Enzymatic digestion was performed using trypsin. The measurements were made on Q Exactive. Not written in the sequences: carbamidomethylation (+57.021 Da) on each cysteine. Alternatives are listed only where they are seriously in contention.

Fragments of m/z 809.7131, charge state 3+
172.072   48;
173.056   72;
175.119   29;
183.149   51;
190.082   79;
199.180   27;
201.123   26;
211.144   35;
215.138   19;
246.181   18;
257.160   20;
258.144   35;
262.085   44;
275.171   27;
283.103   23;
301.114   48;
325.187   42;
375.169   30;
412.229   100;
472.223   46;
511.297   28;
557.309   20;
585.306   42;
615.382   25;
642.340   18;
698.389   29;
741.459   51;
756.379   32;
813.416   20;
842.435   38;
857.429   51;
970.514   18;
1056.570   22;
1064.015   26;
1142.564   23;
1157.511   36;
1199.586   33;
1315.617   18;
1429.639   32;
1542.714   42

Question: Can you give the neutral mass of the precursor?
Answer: 2426.117 Da, from (m/z − 1.00728) × 3.

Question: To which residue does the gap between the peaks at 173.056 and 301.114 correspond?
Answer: The residue matching the gap of 128.058 is glutamine (Q), residue mass 128.059.

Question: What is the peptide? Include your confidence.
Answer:
* DGQPLNM[+15.9949]ILDDGGDLTNMVHQK [very high]

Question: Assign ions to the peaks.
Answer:
173.056: b2
183.149: int(PL-CO)
211.144: int(PL)
215.138: int(LT)
257.160: y2-H2O
258.144: y2-NH3
262.085: int(NM[+15.9949])
275.171: y2
283.103: b3-H2O
301.114: b3
325.187: int(PLN)
375.169: int(LNM[+15.9949])
412.229: y3
472.223: int(PLNM[+15.9949])
511.297: y4
585.306: int(PLNM[+15.9949]I)
642.340: y5
698.389: int(PLNM[+15.9949]IL)
756.379: y6
857.429: y7
970.514: y8
1064.015: y19++
1142.564: y10
1199.586: y11
1429.639: y13
1542.714: y14

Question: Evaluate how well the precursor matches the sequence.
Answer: theoretical_mz=809.7141; error=-1.3 ppm.

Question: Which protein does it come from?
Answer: adenosylhomocysteinase (ahcy, A0A8C4ESD6), residues 129 to 150.

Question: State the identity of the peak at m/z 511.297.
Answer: It is y4 at m/z 511.297: the last 4 residues (VHQK), charge 1+.

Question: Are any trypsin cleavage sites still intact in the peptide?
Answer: Missed cleavages: none.